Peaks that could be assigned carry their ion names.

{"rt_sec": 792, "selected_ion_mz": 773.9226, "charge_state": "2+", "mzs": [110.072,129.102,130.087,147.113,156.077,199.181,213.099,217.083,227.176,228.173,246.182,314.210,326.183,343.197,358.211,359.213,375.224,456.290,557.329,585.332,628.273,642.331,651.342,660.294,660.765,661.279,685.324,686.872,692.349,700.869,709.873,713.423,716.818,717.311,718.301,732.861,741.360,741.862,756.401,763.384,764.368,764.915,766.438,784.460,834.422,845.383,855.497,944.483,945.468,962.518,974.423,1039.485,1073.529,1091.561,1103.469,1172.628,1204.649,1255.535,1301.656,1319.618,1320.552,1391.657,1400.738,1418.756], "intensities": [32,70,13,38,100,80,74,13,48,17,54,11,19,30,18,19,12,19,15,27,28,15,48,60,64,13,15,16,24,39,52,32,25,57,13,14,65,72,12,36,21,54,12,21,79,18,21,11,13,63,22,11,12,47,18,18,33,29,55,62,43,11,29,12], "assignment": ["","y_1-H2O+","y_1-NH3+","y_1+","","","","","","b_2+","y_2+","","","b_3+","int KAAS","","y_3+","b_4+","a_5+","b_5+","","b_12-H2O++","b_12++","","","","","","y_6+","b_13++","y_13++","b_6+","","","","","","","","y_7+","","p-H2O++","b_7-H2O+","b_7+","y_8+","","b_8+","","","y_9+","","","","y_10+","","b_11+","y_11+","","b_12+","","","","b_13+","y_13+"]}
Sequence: KVDLEKAASTEEVK [99%]
Modifications: none
Molecular formula: C66H115N17O25
Calculated mass: 1545.8250 Da
Precursor mass error: +3.6 ppm
Matched intensity: 47%
Backbone bonds with an ion: 11 of 13
Observed mass: 1545.831 Da
Order taken from the database: S9-E11
Probably co-isolated: ILSEEEKDEM[+15.9949]IGH/2 at m/z 773.36, with y_1+ 156.08, y_2+ 213.10, b_2+ 227.18, b_3+ 314.21, y_3+ 326.18, y_7+ 845.38, y_8+ 974.42, y_9+ 1103.47

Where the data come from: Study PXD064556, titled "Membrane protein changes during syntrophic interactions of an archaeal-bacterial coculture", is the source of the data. The study's record names Nitratidesulfovibrio vulgaris str. Hildenborough and Methanococcus maripaludis S2. Experimental condition: treatment: monoculture; material: whole cells; medium: CCMA medium, anaerobic, 37 °C; time: stationary phase. Digestion: trypsin. The instrument was Orbitrap Exploris 480, and the fragmentation method was HCD.